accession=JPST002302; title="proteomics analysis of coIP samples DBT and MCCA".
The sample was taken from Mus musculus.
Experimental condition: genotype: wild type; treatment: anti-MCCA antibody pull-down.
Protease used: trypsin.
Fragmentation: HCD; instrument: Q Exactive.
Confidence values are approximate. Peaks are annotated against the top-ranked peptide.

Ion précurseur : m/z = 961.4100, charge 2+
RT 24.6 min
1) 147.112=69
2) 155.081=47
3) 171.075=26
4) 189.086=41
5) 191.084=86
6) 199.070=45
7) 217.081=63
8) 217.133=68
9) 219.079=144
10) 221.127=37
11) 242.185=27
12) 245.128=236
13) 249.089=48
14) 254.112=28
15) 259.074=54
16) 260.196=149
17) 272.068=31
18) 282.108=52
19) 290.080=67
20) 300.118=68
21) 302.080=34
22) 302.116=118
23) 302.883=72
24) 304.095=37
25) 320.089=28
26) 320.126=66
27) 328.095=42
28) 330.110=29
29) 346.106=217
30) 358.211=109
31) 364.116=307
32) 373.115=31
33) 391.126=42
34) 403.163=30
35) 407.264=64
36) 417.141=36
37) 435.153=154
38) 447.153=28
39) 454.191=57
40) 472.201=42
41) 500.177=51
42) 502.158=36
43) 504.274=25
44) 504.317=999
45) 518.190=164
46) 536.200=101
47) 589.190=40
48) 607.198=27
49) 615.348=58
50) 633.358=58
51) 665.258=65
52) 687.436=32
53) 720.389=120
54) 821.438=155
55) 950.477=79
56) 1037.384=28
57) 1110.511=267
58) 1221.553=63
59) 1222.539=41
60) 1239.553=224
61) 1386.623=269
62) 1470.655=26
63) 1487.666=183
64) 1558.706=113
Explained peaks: 147.112 y1; 189.086 a2; 191.084 M[Oxidation]A-CO internal; 199.070 b2-H2O; 217.081 b2; 217.133 PF-CO internal; 219.079 M[Oxidation]A internal; 242.185 y2-H2O; 245.128 PF internal; 249.089 TM[Oxidation] internal; 260.196 y2; 272.068 EC[Carbamidomethyl]-H2O internal; 290.080 EC[Carbamidomethyl] internal; 300.118 b3-CH4SO; 302.116 TM[Oxidation]A-H2O internal; 320.126 TM[Oxidation]A internal; 346.106 b3-H2O; 358.211 PFI internal; 364.116 b3; 373.115 C[Carbamidomethyl]ET-H2O internal; 391.126 C[Carbamidomethyl]ET internal; 407.264 y3; 417.141 b4-H2O; 435.153 b4; 472.201 b5-CH4SO; 504.317 y4; 518.190 b5-H2O; 536.200 b5; 615.348 y5-H2O; 633.358 y5; 665.258 b6-H2O; 720.389 y6; 821.438 y7; 950.477 y8; 1037.384 b9-CH4SO; 1110.511 y9; 1221.553 y10-H2O; 1239.553 y10; 1386.623 y11; 1487.666 y12; 1558.706 y13
Match: DTM[Oxidation]ATFEC[Carbamidomethyl]ETSEPFIK (0.99)
Mods: oxidation on M3 and carbamidomethylation on C8 | Precursor mass error: -3.5 ppm | Explained intensity: 86% | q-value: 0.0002 | From protein: Titin (Ttn, A2ASS6) | Taxon: Mus musculus | Measured neutral mass: 1920.805 Da | Residues whose order the peaks leave open: D1-T2